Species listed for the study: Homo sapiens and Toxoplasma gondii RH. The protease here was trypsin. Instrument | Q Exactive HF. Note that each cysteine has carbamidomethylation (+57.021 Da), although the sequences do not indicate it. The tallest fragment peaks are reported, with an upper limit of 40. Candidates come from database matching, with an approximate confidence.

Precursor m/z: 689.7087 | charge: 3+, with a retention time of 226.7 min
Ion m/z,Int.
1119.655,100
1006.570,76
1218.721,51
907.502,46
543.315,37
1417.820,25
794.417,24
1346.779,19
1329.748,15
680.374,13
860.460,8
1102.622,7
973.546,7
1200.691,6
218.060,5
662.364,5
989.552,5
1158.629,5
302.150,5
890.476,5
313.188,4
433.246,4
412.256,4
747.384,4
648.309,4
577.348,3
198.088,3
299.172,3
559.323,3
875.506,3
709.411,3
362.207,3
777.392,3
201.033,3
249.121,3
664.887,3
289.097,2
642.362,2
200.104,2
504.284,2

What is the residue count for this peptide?
Length: 19 residues.

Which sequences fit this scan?
GCATFLAQVIVLNHPGEIK
Estimated probability: 0.99

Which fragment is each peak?
* 543.32 = y(5)
* 680.37 = y(6)
* 794.42 = y(7)
* 907.50 = y(8)
* 1006.57 = y(9)
* 1119.66 = y(10)
* 1218.72 = y(11)
* 1346.78 = y(12)
* 1417.82 = y(13)
* 709.41 = y(13)²⁺
* 218.06 = b(2)
* 289.10 = b(3)
* 662.36 = y(6)-H2O
* 777.39 = y(7)-NH3
* 890.48 = y(8)-NH3
* 989.55 = y(9)-NH3
* 1102.62 = y(10)-NH3
* 1329.75 = y(12)-NH3
* 664.89 = y(12)-H2O²⁺
* 200.10 = internal-AQ
* 299.17 = internal-AQV
* 313.19 = internal-LAQ
* 362.21 = internal-TFL
* 412.26 = internal-LAQV
* 433.25 = internal-ATFL

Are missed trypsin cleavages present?
No missed sites.

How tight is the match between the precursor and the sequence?
Computed m/z 689.7067, giving +2.9 ppm error.

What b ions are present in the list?
b2 and b3.

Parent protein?
Elongation factor 1-alpha (BN1205_013060, A0A0F7US18, Toxoplasma gondii), residues 322 to 340.